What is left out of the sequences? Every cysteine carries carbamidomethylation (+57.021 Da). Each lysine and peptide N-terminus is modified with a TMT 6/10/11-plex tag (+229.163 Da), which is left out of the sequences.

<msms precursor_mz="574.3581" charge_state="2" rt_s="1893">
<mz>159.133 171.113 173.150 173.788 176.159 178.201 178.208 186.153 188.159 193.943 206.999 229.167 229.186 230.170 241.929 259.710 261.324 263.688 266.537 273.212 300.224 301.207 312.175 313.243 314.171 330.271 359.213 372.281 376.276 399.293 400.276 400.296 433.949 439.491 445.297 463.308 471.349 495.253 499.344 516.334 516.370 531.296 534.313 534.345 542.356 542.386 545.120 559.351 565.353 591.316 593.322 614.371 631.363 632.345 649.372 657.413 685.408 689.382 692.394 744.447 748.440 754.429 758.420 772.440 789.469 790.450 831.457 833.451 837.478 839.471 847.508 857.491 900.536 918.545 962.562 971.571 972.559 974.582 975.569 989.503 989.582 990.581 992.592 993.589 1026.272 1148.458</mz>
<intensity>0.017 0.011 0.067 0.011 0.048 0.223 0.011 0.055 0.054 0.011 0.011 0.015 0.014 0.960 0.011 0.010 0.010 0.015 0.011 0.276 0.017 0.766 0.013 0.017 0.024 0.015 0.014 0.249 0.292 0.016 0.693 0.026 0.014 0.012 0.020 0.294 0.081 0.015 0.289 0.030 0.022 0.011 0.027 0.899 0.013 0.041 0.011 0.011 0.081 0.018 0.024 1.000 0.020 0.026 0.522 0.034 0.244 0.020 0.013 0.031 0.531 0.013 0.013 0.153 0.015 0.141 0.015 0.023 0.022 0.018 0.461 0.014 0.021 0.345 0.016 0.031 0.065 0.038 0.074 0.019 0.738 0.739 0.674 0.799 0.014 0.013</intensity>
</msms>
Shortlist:
1. AVVDASK, 99%
PTMs: only the fixed ones
Elemental formula: C45[13C]8H92N10[15N]2O15
Calculated monoisotopic mass: 1146.7014 Da
Backbone bonds with an ion: 6 of 6
From protein: Copine-1 (Cpne1, Q8C166)
Taxon: Mus musculus
Matched peaks:
m/z 614.371: b4
m/z 230.170: cleaved tag
m/z 534.345: y3
m/z 301.207: b1
m/z 400.276: b2
m/z 748.440: y5
m/z 649.372: y4
m/z 847.508: y6
m/z 463.308: y2
m/z 376.276: y1
m/z 499.344: b3
m/z 273.212: a1
m/z 372.281: a2
m/z 685.408: b5
m/z 772.440: b6
m/z 471.349: a3
m/z 565.353: prec-H2O 2+
m/z 657.413: a5
m/z 744.447: a6
m/z 516.334: y3-H2O
m/z 632.345: y4-NH3
m/z 314.171: internal VVD
m/z 445.297: y2-H2O
m/z 631.363: y4-H2O
m/z 754.429: b6-H2O

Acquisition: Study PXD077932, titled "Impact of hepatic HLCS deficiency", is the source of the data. Source organism: Mus musculus. Conditions of this sample: run type: fraction series; material: liver; genotype: Hlcs floxed; time: 24 h fasted; tmt mix: eGFP-injected control and iCre-injected Hlcs liver knockout; fraction: 3. The proteins were cleaved with trypsin. Note that the data were acquired on Orbitrap Fusion Lumos with HCD fragmentation.